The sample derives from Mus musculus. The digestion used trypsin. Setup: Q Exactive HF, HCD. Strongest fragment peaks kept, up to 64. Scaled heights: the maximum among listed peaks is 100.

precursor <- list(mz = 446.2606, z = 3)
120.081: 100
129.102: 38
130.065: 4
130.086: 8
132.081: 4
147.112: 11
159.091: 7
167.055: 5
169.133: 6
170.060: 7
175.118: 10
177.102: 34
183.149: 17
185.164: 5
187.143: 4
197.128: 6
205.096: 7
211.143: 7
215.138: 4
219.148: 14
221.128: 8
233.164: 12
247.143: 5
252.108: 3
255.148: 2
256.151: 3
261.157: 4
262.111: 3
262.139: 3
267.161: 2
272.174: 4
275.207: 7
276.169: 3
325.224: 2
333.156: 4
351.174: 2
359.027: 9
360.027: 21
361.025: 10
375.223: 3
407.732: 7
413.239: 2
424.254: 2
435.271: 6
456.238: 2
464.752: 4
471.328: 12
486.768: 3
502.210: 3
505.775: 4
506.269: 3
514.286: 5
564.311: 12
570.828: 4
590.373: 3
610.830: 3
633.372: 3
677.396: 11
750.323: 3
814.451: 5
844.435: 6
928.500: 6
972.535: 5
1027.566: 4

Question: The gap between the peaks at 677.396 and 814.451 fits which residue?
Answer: The residue mass of histidine (H) is 137.059, which matches the gap of 137.055.

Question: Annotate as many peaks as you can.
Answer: 175.118 -> y1 | 435.271 -> y3 | 564.311 -> y4 | 677.396 -> y5 | 814.451 -> y6 | 407.732 -> y6++ | 928.500 -> y7 | 464.752 -> y7++ | 1027.566 -> y8 | 514.286 -> y8++ | 570.828 -> y9++ | 413.239 -> y10+++ | 197.128 -> b2 | 456.238 -> y7-NH3++ | 505.775 -> y8-NH3++ | 169.133 -> a2 | 351.174 -> internal VNH | 424.254 -> internal PIVN | 120.081 -> imm. F

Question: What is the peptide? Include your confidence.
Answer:
* VPIVNHLEFLR (99%)